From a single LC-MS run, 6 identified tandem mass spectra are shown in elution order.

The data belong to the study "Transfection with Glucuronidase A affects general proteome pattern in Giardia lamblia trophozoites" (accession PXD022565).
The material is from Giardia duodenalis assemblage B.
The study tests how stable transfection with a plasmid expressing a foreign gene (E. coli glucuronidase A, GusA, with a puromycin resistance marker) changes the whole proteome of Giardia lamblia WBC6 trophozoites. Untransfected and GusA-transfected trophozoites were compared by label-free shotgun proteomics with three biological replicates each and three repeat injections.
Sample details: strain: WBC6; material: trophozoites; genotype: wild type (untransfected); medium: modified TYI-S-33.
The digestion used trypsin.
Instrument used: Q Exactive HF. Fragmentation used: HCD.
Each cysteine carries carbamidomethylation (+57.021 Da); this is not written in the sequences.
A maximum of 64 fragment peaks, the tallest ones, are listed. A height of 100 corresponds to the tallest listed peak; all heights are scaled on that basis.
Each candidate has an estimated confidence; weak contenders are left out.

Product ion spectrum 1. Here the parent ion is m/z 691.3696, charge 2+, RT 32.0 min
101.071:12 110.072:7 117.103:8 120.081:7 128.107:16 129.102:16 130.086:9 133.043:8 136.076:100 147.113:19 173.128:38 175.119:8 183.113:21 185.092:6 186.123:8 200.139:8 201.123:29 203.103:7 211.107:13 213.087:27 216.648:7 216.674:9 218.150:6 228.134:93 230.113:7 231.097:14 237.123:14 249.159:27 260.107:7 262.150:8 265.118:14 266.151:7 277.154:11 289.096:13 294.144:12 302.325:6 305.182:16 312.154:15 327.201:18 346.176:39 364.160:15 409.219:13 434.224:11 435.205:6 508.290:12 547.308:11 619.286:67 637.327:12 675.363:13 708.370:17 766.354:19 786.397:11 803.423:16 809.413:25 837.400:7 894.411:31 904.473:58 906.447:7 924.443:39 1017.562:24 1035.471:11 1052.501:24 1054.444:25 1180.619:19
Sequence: VTYLTQQLESAK picked at isotope +1
P(correct): 99%
Close rivals: none
Intensity explained: 40%; Cleavages seen: 10 of 11; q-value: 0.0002; Source protein: Putative WD-repeat family protein (QR46_0164, A0A132P0J0)
Identified fragments: {"101.071": "imm(Q)", "129.102": "y1-H2O", "130.086": "y1-NH3", "136.076": "imm(Y)", "147.113": "y1", "173.128": "a2", "183.113": "b2-H2O", "200.139": "y2-H2O", "201.123": "b2", "218.150": "y2", "305.182": "y3", "346.176": "b3-H2O", "434.224": "y4", "547.308": "y5", "675.363": "y6", "786.397": "y7-NH3", "803.423": "y7", "904.473": "y8", "1017.562": "y9", "1180.619": "y10"}

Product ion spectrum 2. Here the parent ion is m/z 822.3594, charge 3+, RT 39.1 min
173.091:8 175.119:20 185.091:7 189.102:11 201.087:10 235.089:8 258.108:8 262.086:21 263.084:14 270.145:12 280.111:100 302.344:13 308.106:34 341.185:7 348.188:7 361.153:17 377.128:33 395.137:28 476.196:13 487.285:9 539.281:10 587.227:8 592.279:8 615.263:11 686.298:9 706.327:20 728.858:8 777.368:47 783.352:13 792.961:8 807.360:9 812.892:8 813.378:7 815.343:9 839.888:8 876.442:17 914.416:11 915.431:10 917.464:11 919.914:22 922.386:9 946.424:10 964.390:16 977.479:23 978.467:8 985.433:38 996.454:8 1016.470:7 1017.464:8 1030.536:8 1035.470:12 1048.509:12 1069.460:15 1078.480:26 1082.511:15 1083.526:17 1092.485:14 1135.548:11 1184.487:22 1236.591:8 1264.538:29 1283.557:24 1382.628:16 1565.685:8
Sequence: CFSVMCLSTIGDKGYECGGHGK picked at isotope +2
P(correct): 90%
Close rivals: none
Intensity explained: 42%; Cleavages seen: 10 of 21; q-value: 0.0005
Identified fragments: {"280.111": "a2", "308.106": "b2", "361.153": "CLS internal", "377.128": "b3-H2O", "395.137": "b3", "476.196": "b4-H2O", "615.263": "y6", "783.352": "y15^2", "839.888": "y16^2", "919.914": "y17^2", "964.390": "y9", "985.433": "y18^2", "1069.460": "y20-H2O^2", "1078.480": "y20^2", "1092.485": "y10", "1264.538": "y12", "1565.685": "y15"}

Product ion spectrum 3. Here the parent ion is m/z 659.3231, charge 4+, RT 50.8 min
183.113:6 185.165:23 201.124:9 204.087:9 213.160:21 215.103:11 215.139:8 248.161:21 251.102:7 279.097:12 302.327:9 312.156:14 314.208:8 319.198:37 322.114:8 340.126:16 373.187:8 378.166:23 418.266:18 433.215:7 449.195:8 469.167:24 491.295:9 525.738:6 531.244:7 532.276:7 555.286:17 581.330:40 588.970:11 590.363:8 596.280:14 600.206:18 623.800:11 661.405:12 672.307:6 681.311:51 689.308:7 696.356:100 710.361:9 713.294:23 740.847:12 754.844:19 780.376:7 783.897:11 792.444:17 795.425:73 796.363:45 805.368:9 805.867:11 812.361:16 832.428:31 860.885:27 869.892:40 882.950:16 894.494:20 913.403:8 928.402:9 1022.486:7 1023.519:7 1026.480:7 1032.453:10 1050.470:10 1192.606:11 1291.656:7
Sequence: SDHEMLVTHPVDFTEVVDYVATK picked at isotope +2
P(correct): 99%
Close rivals: none
Intensity explained: 74%; Cleavages seen: 18 of 22; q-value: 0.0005
Identified fragments: {"185.165": "LV-CO internal", "201.124": "y4-NH3^2", "213.160": "LV internal", "215.103": "VD internal", "248.161": "y2", "251.102": "DY-CO internal", "279.097": "DY internal", "312.156": "PVD internal", "314.208": "LVT internal", "319.198": "y3", "322.114": "b3-H2O", "340.126": "b3", "378.166": "FTE internal", "418.266": "y4", "469.167": "b4", "525.738": "b9^2", "581.330": "y5", "600.206": "b5", "623.800": "b11^2", "672.307": "b12-H2O^2", "681.311": "b12^2", "696.356": "y6", "713.294": "b6", "754.844": "b13^2", "795.425": "y7", "796.363": "b14-H2O^2", "805.368": "b14^2", "805.867": "b14^2+i", "812.361": "b7", "860.885": "b15-H2O^2", "869.892": "b15^2", "894.494": "y8", "913.403": "b8", "1026.480": "b18^2", "1032.453": "b9-H2O", "1050.470": "b9"}

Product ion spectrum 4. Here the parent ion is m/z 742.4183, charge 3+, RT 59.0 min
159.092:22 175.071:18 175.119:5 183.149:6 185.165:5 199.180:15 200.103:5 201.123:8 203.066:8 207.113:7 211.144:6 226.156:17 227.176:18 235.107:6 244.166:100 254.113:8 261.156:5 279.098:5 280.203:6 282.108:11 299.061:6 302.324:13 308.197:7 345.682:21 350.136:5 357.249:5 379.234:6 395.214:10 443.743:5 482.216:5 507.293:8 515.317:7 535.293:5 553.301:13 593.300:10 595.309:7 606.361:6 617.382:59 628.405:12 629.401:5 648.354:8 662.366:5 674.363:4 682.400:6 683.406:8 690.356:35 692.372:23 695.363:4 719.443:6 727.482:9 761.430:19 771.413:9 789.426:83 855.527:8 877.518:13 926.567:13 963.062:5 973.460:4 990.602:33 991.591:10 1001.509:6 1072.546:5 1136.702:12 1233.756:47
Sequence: DSPPTGSIHVPPIAQVLSAIPK picked at isotope +1
P(correct): 99%
Close rivals: none
Intensity explained: 43%; Cleavages seen: 11 of 21; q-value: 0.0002
Identified fragments: {"175.071": "a2", "203.066": "b2", "226.156": "y2-H2O", "244.166": "y2", "282.108": "b3-H2O", "308.197": "PPI internal", "357.249": "y3", "379.234": "PPIA internal", "507.293": "PPIAQ internal", "515.317": "y5", "553.301": "PPTGSI internal", "593.300": "b12^2", "606.361": "PPIAQV internal", "617.382": "y12^2", "628.405": "y6", "855.527": "y8", "926.567": "y9", "963.062": "y19^2", "1136.702": "y11", "1233.756": "y12"}

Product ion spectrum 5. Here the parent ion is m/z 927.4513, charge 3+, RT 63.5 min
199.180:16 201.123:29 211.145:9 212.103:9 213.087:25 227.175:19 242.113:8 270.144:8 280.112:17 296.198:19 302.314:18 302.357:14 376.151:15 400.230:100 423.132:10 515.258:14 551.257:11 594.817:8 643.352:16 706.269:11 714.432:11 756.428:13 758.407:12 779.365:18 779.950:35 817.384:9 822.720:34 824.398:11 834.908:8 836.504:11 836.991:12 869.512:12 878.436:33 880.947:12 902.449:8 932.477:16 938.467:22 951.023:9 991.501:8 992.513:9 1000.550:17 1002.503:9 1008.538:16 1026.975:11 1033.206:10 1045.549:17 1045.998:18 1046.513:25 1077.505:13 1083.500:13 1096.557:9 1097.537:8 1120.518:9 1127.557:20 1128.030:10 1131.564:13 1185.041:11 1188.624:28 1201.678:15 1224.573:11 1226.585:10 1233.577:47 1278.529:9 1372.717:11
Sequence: ISLPDYSQDLCDAIGMMLIKDPQR picked at isotope +1
P(correct): 99%
Close rivals: none
Intensity explained: 54%; Cleavages seen: 17 of 23; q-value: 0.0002
Identified fragments: {"199.180": "LI-CO internal", "201.123": "b2", "211.145": "LP internal", "213.087": "PD internal", "227.175": "LI internal", "296.198": "b3-H2O", "376.151": "PDY internal", "400.230": "y3", "515.258": "y4", "594.817": "y10^2", "643.352": "y5", "706.269": "PDYSQD internal", "756.428": "y6", "822.720": "y21^3", "824.398": "y14^2", "869.512": "y7", "880.947": "y15^2", "938.467": "y16^2", "1000.550": "y8", "1002.503": "y17^2", "1045.998": "y18^2", "1127.557": "y19^2", "1185.041": "y20^2", "1188.624": "y10", "1224.573": "y21-H2O^2", "1233.577": "y21^2", "1372.717": "y12"}

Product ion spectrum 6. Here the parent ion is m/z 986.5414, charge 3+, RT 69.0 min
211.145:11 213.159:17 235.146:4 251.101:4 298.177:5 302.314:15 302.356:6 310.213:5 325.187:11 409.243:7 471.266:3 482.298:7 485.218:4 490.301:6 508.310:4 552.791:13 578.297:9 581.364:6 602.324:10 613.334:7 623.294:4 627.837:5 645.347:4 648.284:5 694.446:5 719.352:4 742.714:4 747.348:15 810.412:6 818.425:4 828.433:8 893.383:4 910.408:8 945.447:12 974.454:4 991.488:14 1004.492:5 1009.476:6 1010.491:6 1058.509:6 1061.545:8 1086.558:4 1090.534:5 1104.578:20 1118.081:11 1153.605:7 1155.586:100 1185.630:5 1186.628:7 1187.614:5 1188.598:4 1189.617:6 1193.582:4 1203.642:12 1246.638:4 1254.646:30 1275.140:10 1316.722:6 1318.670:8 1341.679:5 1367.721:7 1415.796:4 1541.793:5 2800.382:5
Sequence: VIPLSALMNTYLVSSIVPLNCYVYVK picked at isotope +1
P(correct): 95%
Close rivals: VLPLSALMNTYLVSSIVPLNCYVYVK picked at isotope +1, 5%
These differ only by I and L, which have the same mass.
Intensity explained: 56%; Cleavages seen: 13 of 25; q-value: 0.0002
Identified fragments for the leading candidate: {"211.145": "IP internal", "213.159": "b2", "298.177": "PLS internal", "310.213": "b3", "325.187": "PLN internal", "409.243": "y3", "482.298": "PLSAL internal", "485.218": "PLNC internal", "490.301": "y4-H2O", "508.310": "y4", "578.297": "y9^2", "581.364": "b6", "613.334": "PLSALM internal", "627.837": "y10^2", "648.284": "PLNCY internal", "694.446": "b7", "747.348": "PLNCYV internal", "945.447": "y7", "1155.586": "y9", "1185.630": "b11-H2O", "1186.628": "b11-NH3", "1203.642": "b11", "1254.646": "y10", "1316.722": "b12", "1367.721": "y11", "1415.796": "b13", "1541.793": "y13"}